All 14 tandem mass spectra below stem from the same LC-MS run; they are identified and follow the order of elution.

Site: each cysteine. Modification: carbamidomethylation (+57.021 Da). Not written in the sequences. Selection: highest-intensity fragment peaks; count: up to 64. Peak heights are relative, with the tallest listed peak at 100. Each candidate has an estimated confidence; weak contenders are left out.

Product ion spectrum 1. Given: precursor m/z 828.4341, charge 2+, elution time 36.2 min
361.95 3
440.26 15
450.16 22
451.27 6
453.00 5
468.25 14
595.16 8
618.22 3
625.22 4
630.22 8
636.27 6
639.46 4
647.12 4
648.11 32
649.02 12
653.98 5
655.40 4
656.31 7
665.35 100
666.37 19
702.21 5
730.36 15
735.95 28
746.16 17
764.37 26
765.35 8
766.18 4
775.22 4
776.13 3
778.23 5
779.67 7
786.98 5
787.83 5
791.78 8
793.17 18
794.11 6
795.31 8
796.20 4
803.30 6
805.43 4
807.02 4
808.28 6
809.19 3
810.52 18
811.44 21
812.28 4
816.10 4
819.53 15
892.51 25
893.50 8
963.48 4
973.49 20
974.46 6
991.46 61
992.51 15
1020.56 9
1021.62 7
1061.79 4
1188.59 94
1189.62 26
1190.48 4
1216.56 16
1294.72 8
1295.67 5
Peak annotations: y4 at 440.26 | b7-H2O at 450.16 | b7-H2O iso1 at 451.27 | b7 at 468.25 | b9-H2O at 618.22 | b9 at 636.27 | y7 at 665.35 | y7 iso1 at 666.37 | y18^2+ at 735.95 | b11 or y8 at 764.37 | y20^2+ at 793.17 | b12-H2O at 803.30 | precursor-H2O^2+ at 819.53 | y10 at 892.51 | y10 iso1 at 893.50 | b14-H2O at 973.49 | b14-H2O iso1 at 974.46 | b14 at 991.46 | b14 iso1 at 992.51 | y12 at 1020.56 | y12 iso1 at 1021.62 | y14 at 1188.59 | y14 iso1 at 1189.62 | b17 at 1216.56
Best hit: AGGPGGAPAGAGAVPGAPAPR (99%)
PTMs: none
Monoisotopic mass: 1654.8540 Da

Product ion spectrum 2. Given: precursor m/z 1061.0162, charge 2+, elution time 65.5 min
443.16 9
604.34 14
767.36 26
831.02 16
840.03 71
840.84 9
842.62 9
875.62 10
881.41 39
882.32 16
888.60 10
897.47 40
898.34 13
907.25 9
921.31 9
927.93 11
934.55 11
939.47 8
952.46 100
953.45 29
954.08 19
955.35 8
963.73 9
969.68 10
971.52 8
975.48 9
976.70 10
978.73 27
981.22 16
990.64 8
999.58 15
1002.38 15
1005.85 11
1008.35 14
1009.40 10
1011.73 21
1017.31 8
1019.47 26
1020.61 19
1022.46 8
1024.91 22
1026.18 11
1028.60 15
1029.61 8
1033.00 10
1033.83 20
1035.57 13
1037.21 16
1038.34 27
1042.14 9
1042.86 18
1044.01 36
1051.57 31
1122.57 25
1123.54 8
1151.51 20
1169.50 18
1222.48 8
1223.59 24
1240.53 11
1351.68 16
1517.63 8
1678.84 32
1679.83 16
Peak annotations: b4 at 443.16 | y5 at 604.34 | y6 at 767.36 | y15^2+ at 840.03 | y7 at 881.41 | y7 iso1 at 882.32 | y16^2+ at 897.47 | y8-H2O at 934.55 | y8 at 952.46 | y8 iso1 at 953.45 | y17^2+ at 954.08 | b9 at 999.58 | y9 at 1051.57 | y10 at 1122.57 | y10 iso1 at 1123.54 | b11-H2O at 1151.51 | b11 at 1169.50 | y11 at 1223.59 | b12 at 1240.53 | y12 at 1351.68 | b14 at 1517.63 | y15 at 1678.84 | y15 iso1 at 1679.83
Best hit: ITIDPDDQTAVANYAQVMR (99%)
PTMs: none
Monoisotopic mass: 2120.0208 Da

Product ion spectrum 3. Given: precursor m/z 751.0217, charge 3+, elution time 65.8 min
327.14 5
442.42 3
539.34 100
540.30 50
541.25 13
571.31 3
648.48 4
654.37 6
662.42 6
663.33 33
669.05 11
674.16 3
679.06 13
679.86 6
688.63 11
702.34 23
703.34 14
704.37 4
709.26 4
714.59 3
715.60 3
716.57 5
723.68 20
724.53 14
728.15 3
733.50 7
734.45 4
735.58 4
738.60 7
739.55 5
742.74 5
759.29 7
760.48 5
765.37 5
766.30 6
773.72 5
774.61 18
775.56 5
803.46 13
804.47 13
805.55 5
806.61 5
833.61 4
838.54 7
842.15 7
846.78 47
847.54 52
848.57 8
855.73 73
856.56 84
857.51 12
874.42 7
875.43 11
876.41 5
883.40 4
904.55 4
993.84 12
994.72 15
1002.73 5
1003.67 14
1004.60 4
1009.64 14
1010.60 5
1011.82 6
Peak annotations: y10^2+ at 571.31 | y13^2+ at 735.58 | y6 at 759.29
Best hit: DQDIYFQTVADPVPETEQR (90%)
PTMs: none
Monoisotopic mass: 2250.0441 Da

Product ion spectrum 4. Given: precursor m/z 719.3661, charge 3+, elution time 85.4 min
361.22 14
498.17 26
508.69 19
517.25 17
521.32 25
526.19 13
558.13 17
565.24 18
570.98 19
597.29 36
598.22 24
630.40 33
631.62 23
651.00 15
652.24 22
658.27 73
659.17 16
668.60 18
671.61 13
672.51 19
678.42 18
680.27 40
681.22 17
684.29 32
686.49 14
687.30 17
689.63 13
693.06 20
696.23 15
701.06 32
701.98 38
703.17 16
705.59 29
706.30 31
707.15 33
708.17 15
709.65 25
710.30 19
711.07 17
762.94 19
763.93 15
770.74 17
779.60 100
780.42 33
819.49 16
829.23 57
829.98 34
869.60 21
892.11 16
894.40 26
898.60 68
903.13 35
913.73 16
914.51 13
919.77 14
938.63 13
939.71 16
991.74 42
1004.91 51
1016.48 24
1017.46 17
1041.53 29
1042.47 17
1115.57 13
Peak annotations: b3 at 361.22 | b10^2+ at 508.69 | y8^2+ at 521.32 | y4 at 565.24 | y9^2+ at 570.98 | y5 at 680.27 | y5 iso1 at 681.22 | b6 at 706.30 | y7 at 894.40 | y16^2+ at 898.60 | b18^2+ at 991.74 | y18^2+ at 1004.91 | b10 at 1016.48 | b10 iso1 at 1017.46 | y8 at 1041.53 | y8 iso1 at 1042.47 | b11 at 1115.57
Best hit: FNVPTFGPGVVFDVDYQVR (99%)
PTMs: none
Monoisotopic mass: 2155.0738 Da

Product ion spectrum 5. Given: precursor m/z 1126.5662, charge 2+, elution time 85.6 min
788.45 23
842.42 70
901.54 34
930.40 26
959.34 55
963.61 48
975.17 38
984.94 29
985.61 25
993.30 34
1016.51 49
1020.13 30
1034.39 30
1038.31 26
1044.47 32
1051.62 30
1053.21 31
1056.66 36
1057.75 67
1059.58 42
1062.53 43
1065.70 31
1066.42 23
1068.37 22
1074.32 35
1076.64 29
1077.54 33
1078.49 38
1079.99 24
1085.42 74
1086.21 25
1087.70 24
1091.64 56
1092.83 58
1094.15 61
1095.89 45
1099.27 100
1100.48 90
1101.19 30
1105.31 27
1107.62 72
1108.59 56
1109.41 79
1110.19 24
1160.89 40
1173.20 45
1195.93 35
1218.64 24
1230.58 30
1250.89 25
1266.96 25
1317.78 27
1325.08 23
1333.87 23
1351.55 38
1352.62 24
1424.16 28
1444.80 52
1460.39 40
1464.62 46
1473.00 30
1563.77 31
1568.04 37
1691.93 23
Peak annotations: b7 at 788.45 | b8 at 901.54 | b9 at 1016.51 | y10 at 1034.39 | b11 at 1218.64 | y13 at 1351.55 | y13 iso1 at 1352.62 | y14 at 1464.62 | y15 at 1563.77 | y16 at 1691.93
Best hit: SNFLVQVLDDSDDATTSALIK (90%)
PTMs: none
Monoisotopic mass: 2251.1220 Da

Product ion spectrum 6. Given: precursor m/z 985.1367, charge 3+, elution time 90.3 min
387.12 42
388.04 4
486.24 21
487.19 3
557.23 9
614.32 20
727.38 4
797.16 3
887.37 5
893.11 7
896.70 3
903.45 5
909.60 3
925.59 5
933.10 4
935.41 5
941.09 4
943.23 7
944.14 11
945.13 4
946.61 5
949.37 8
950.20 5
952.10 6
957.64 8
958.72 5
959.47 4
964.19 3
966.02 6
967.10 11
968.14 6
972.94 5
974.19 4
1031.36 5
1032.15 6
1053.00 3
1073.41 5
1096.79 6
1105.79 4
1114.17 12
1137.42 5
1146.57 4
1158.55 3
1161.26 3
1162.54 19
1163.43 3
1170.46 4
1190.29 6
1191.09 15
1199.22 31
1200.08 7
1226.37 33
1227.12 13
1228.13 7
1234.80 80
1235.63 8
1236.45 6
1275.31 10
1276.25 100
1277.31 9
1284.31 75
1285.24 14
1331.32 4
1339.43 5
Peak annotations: y3 at 387.12 | y3 iso1 at 388.04 | y4 at 486.24 | y4 iso1 at 487.19 | y5 at 557.23 | y6 at 614.32 | y7 at 727.38 | y17^2+ at 941.09 | b9 at 1073.41 | b19^2+ at 1114.17 | b20^2+ at 1170.46 | b21^2+ at 1199.22 | b22^2+ at 1234.80 | b23-H2O^2+ at 1275.31 | b23^2+ at 1284.31
Best hit: YIPSNTFSYYDQVLDTTAM(+15.99)LGAVPDR (90%)
PTMs: oxidation on M19
Monoisotopic mass: 2952.3851 Da

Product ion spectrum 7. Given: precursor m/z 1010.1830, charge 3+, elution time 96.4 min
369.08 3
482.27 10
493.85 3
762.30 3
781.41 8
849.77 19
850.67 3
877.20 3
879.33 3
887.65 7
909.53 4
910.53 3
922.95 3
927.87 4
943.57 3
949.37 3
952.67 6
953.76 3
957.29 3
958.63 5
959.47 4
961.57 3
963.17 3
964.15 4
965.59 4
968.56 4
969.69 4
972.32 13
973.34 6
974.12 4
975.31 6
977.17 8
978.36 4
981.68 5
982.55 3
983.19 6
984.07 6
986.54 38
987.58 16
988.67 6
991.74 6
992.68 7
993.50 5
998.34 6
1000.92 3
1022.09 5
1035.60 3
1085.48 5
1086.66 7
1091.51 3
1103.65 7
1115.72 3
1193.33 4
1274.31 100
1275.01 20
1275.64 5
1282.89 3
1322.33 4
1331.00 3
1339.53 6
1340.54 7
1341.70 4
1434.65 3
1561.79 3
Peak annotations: b4 at 369.08 | b5 at 482.27 | y24^3+ at 849.77 | y10-H2O at 968.56 | b18^2+ at 972.32 | y10 at 986.54 | y10 iso1 at 987.58 | b19^2+ at 1022.09 | y11 at 1085.48 | y21^2+ at 1103.65 | y24^2+ at 1274.31
Best hit: (-17.03)-QSGIIPMLDLAQQQHGGWVPVAAMDAIAK (90%)
PTMs: cyclisation to pyroglutamate on the N-terminus
Monoisotopic mass: 3027.5310 Da

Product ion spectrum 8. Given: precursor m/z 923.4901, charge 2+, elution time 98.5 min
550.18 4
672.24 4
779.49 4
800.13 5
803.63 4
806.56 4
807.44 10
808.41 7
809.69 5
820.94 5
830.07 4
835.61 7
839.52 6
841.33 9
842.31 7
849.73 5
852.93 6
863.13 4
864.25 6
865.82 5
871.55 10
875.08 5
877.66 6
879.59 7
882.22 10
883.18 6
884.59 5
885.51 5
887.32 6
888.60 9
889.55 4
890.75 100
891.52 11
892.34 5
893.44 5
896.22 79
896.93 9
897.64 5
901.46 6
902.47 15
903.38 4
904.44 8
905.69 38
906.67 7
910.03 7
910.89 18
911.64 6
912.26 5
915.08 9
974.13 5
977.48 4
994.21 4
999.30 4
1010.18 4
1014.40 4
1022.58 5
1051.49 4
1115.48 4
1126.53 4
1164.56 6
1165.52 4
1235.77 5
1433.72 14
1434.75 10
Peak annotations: y4 at 550.18 | y7 at 807.44 | y7 iso1 at 808.41 | y8-H2O at 902.47 | b10-NH3 at 1022.58 | y9 at 1051.49 | b11 at 1126.53 | y10 at 1164.56 | y10 iso1 at 1165.52 | y11 at 1235.77 | y13 at 1433.72 | y13 iso1 at 1434.75
Best hit: NLANPTALMLSAVMMLR (90%)
PTMs: none
Monoisotopic mass: 1844.9675 Da

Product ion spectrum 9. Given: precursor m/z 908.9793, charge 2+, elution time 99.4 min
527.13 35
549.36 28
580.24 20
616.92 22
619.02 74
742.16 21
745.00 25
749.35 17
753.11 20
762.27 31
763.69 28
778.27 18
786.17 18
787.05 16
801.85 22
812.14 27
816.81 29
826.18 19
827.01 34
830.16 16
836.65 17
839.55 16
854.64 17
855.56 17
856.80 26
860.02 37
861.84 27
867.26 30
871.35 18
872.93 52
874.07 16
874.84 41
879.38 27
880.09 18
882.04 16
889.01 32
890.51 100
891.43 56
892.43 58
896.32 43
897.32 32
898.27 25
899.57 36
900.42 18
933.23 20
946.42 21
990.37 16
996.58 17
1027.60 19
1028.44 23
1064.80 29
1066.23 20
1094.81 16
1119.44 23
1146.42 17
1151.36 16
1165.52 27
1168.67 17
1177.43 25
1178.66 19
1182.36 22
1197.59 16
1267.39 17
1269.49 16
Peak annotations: b5 at 527.13 | y6 at 749.35 | precursor-H2O^2+ at 899.57 | y9 at 1064.80 | b11-NH3 at 1165.52 | b11 at 1182.36
Best hit: (-17.03)-QGWGDLLMLANPLHLR (90%)
PTMs: cyclisation to pyroglutamate on the N-terminus
Monoisotopic mass: 1815.9454 Da

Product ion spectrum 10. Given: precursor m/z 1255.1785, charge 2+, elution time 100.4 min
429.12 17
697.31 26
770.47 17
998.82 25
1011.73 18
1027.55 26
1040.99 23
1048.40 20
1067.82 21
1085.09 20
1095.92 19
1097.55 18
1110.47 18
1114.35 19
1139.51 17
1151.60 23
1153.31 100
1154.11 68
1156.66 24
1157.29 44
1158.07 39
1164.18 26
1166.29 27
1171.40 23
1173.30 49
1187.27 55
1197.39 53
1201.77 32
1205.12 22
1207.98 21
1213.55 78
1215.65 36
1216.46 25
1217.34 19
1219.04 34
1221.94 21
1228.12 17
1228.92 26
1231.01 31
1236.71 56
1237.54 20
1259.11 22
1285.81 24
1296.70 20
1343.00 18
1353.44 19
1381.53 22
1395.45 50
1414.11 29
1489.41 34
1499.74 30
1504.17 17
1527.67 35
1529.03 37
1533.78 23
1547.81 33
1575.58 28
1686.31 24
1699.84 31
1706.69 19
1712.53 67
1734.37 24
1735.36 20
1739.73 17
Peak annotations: b7 at 697.31 | y8 at 770.47 | y19-H2O^2+ at 1011.73 | y10 at 1027.55 | a11 at 1097.55 | y11-NH3 at 1139.51 | y11 at 1156.66 | y14 at 1499.74 | y16 at 1699.84 | b16 at 1739.73
Best hit: VADLAQVISLDLDEEQGILGAAIR (90%)
PTMs: none
Monoisotopic mass: 2508.3435 Da

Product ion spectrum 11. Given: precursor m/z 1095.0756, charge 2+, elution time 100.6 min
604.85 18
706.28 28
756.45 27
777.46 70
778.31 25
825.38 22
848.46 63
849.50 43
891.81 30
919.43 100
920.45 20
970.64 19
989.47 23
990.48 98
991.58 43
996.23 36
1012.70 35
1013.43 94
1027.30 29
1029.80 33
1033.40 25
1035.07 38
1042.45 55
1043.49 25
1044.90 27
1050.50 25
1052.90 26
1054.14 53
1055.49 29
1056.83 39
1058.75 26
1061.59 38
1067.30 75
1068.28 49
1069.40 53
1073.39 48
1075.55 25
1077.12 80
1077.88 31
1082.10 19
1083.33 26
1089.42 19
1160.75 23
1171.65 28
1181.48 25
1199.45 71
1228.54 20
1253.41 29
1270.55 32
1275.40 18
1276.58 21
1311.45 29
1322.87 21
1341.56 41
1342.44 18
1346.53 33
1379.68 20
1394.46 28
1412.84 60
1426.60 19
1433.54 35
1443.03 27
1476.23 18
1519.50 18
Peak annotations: y6 at 706.28 | b7 at 756.45 | y7 at 777.46 | y7 iso1 at 778.31 | b8-H2O at 825.38 | y8 at 848.46 | y8 iso1 at 849.50 | y9 at 919.43 | y9 iso1 at 920.45 | y10 at 990.48 | y10 iso1 at 991.58 | y11 at 1089.42 | y12 at 1160.75 | b12-H2O at 1181.48 | b12 at 1199.45 | b13 at 1270.55 | y13 at 1275.40 | b14 at 1341.56 | b14 iso1 at 1342.44 | y14 at 1346.53 | b15 at 1412.84 | y15 at 1433.54
Best hit: LTELALDSADAVAAAAFEALAR (90%)
PTMs: none
Monoisotopic mass: 2188.1376 Da

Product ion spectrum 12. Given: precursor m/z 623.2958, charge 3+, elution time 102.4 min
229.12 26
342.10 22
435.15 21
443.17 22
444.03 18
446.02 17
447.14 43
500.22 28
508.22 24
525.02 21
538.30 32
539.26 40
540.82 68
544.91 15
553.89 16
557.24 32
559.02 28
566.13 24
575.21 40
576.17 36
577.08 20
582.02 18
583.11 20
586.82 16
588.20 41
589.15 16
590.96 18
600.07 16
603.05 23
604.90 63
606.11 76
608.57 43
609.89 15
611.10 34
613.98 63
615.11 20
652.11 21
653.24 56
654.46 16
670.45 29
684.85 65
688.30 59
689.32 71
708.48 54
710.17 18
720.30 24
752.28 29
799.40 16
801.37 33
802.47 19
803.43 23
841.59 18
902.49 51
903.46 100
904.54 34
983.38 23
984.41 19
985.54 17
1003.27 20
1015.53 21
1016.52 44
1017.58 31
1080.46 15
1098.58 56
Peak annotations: y3 at 435.15 | b5 at 500.22 | b10^2+ at 559.02 | y4 at 566.13 | b11^2+ at 608.57 | b12^2+ at 652.11 | y5 at 653.24 | y11^2+ at 684.85 | b13-H2O^2+ at 708.48 | y12^2+ at 720.30 | y6 at 752.28 | y14^2+ at 841.59 | b9 at 1003.27
Best hit: ADLEAPFQMLVSMMER (90%)
PTMs: none
Monoisotopic mass: 1866.8678 Da

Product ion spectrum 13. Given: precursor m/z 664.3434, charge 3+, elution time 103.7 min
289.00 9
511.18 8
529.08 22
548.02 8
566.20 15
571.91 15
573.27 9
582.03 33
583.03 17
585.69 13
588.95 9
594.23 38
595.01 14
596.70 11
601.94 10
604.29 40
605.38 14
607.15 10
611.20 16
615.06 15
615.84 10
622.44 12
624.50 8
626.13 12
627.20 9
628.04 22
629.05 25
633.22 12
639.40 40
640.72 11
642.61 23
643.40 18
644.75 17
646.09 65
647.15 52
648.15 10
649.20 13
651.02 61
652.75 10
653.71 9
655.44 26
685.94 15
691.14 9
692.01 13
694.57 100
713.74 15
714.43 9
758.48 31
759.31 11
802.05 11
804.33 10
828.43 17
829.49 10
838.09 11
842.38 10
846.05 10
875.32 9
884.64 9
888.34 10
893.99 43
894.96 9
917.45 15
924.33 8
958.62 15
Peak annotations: b11^2+ at 594.23 | y7 at 604.29 | y7 iso1 at 605.38 | b12^2+ at 651.02 | y8 at 691.14 | b13^2+ at 694.57 | b15^2+ at 758.48 | b16^2+ at 802.05 | y9 at 804.33 | b18^2+ at 893.99 | y10 at 917.45 | b19^2+ at 958.62
Best hit: QASITTELTEIISGASALEG (90%)
PTMs: none
Monoisotopic mass: 1990.0106 Da

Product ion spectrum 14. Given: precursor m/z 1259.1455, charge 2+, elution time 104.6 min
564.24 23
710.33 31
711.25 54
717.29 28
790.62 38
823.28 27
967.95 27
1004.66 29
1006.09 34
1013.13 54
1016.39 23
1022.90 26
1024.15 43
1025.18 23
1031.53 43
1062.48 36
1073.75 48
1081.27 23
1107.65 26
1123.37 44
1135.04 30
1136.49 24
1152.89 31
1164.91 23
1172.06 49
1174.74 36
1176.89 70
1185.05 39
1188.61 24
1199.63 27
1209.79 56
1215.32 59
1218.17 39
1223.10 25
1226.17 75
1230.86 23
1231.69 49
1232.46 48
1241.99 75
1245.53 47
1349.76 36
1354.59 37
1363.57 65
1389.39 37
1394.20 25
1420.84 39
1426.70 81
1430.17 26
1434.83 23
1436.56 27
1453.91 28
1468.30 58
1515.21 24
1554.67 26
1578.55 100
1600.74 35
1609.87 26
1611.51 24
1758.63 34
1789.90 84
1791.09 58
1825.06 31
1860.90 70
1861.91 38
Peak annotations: b9-H2O at 710.33 | y7 at 717.29 | b13-H2O at 1136.49 | b15 at 1354.59 | y13 at 1363.57 | y14 at 1434.83 | b16 at 1453.91 | y17 at 1789.90 | y17 iso1 at 1791.09 | y18 at 1860.90 | y18 iso1 at 1861.91
Best hit: AAGEIGSAAPEEASLVAYLIDAVSGR (90%)
PTMs: none
Monoisotopic mass: 2516.2758 Da

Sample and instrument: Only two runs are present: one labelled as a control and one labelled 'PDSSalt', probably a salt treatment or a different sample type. Protease used: trypsin. Fragmentation: CID. Fragments were measured at unit resolution, so match them within 0.5 m/z.